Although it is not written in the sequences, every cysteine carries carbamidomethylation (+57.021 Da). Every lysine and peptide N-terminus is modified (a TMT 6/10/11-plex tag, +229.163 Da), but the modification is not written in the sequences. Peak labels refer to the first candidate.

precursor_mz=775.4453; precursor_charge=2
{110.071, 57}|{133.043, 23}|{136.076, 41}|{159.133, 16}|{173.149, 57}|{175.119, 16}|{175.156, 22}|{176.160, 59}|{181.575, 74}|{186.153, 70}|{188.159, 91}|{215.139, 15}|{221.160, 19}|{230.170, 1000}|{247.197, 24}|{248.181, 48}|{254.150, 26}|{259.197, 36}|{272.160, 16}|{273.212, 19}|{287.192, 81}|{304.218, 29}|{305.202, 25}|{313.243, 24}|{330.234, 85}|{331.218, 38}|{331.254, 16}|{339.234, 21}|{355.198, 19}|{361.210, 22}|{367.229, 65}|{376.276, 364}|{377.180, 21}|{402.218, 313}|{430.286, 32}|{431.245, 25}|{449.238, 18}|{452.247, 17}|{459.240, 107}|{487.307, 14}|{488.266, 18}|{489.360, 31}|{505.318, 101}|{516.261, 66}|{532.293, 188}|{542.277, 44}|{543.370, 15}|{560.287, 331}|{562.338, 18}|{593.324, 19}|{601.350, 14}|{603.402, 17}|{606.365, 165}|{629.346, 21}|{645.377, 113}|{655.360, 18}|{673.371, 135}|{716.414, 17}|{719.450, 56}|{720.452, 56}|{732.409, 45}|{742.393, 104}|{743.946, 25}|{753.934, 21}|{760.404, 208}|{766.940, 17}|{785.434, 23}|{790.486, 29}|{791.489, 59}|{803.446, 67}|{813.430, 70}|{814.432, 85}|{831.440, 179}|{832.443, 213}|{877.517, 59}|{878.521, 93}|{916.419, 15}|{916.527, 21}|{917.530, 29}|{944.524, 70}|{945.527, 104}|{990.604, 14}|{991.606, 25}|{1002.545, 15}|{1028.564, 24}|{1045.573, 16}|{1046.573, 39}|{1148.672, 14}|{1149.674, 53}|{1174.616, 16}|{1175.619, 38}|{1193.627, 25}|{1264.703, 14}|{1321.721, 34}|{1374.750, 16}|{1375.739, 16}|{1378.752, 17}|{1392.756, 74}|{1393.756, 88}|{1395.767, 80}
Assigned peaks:
- 376.276: y1
- 505.318: y2
- 606.365: y3
- 719.450: y4
- 790.486: y5
- 877.517: y6
- 990.604: y7
- 1148.672: y9
- 287.192: b1
- 402.218: b2
- 459.240: b3
- 560.287: b4
- 673.371: b5
- 760.404: b6
- 831.440: b7
- 944.524: b8
- 1045.573: b9
- 1174.616: b10
- 487.307: y2-H2O
- 542.277: b4-H2O
- 655.360: b5-H2O
- 742.393: b6-H2O
- 813.430: b7-H2O
- 259.197: a1
- 431.245: a3
- 532.293: a4
- 645.377: a5
- 732.409: a6
- 803.446: a7
- 916.527: a8
- 254.150: GTI-H2O internal
- 272.160: GTI internal
- 230.170: intact tag
Assignment: GDGTISAITEK - confident, 99%
Formula: C61[13C]8H118N14[15N]2O23
Explained intensity: 61%
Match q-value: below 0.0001
Species: Mus musculus
Measured neutral mass: 1548.876 Da
Residues whose order the peaks leave open: none

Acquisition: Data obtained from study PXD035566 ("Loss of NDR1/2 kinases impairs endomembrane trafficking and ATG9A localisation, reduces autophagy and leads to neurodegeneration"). The sample under study is from Mus musculus. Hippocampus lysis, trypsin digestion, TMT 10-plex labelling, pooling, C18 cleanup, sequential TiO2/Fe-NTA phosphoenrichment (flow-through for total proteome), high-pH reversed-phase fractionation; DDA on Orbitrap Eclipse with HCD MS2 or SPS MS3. Proteins were cut into peptides with trypsin. Peptides were fragmented with HCD and the spectra were recorded on Orbitrap Eclipse.